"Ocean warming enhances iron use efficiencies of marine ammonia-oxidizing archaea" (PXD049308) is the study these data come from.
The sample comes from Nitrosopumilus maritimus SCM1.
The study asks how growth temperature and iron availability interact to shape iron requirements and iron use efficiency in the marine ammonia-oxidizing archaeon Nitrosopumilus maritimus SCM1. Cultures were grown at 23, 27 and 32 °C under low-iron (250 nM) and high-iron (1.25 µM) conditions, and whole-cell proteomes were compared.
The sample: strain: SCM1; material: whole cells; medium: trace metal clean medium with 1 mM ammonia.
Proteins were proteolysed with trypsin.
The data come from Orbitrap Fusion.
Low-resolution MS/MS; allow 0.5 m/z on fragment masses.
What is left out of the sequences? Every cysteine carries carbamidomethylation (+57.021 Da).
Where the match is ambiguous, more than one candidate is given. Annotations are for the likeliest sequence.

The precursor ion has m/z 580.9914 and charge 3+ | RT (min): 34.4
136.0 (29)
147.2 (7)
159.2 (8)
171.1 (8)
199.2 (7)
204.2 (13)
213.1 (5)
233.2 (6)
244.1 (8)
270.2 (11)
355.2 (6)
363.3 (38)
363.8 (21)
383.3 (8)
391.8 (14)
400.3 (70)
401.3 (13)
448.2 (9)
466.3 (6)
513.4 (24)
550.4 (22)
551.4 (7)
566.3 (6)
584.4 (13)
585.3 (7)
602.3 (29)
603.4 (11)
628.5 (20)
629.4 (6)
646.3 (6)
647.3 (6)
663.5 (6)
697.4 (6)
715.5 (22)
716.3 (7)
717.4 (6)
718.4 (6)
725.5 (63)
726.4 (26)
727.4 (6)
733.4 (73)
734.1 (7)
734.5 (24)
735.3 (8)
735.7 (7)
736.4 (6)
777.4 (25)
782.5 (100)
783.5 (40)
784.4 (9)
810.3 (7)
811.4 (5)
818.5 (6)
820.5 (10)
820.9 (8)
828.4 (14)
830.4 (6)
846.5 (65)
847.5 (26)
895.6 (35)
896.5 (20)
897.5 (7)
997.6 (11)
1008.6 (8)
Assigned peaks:
y1	147.2
y2	204.2
b2	244.1
y7(2+)	363.3
y8(2+)	391.8
y4	400.3
y4 13C	401.3
y9(2+)	448.2
y5	513.4
b6-H2O	584.4
b6	602.3
b6 13C	603.4
y6	628.5
y6 13C	629.4
b7-H2O	715.5
y7	725.5
y7 13C	726.4
b7	733.4
y8	782.5
y8 13C	783.5
b8-H2O	828.4
b8	846.5
b8 13C	847.5
y9	895.6
y9 13C	896.5
y10	1008.6
Candidate: DKTGSIMIIGPDLPVGK
Match confidence: 99%
Not ruled out: nothing close
Elemental formula: C77H133N19O24S
Mass error: +1.8 ppm
Explained intensity: 69%
Bond coverage: 11 of 16
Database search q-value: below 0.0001
Organism: Nitrosopumilus maritimus
Observed mass: 1739.952 Da
Residues whose order the peaks leave open: D1-K2, T3-I6, P14-V15